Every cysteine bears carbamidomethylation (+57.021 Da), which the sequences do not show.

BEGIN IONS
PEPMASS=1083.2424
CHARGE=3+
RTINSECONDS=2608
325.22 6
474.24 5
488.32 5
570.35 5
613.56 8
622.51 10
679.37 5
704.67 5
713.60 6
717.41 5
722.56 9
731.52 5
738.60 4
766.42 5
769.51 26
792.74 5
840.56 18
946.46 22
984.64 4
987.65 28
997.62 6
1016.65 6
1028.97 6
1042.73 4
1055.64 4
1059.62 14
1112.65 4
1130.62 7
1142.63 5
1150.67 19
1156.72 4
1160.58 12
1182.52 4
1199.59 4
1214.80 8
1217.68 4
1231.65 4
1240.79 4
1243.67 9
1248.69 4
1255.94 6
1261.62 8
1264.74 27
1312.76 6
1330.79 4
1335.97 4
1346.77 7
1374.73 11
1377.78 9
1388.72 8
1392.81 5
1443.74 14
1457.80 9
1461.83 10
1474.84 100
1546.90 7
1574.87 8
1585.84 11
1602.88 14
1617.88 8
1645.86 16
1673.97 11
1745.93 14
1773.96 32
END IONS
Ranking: {"LRGNEFGGDITTLSLAQPLNYFAPVVALDR": 0.99}
Molecular formula: C147H231N39O44
Backbone bonds with an ion: 18 of 29
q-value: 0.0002
Ions assigned:
- y4, 474.24
- b5, 570.35
- b12-H2O++, 622.51
- b6, 717.41
- b14-H2O++, 722.56
- b14++, 731.52
- y7, 769.51
- y8, 840.56
- b9, 946.46
- y9, 987.65
- b10, 1059.62
- y10, 1150.67
- b11, 1160.58
- b12-H2O, 1243.67
- b12, 1261.62
- y11, 1264.74
- y25-H2O++, 1330.79
- a13, 1346.77
- b13, 1374.73
- y12, 1377.78
- b14-H2O, 1443.74
- y13-NH3, 1457.80
- y13, 1474.84
- b15, 1574.87
- y14-NH3, 1585.84
- y14, 1602.88
- b16, 1645.86
- y15, 1673.97
- a17, 1745.93
- b17, 1773.96

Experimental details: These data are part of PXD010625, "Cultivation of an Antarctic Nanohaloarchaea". The sample: run type: fraction series; organism: Candidatus Nanohaloarchaeum antarcticus with Halorubrum lacusprofundi (enrichment co-culture); material: cells (whole cell protein extract); extract: SDS-PAGE gel slice, in-gel trypsin digest; fraction: gel slice below 52 kDa. The digesting enzyme was trypsin. The mass spectrometer used for acquisition was Orbitrap Fusion Lumos. Fragment tolerance: 0.5 m/z.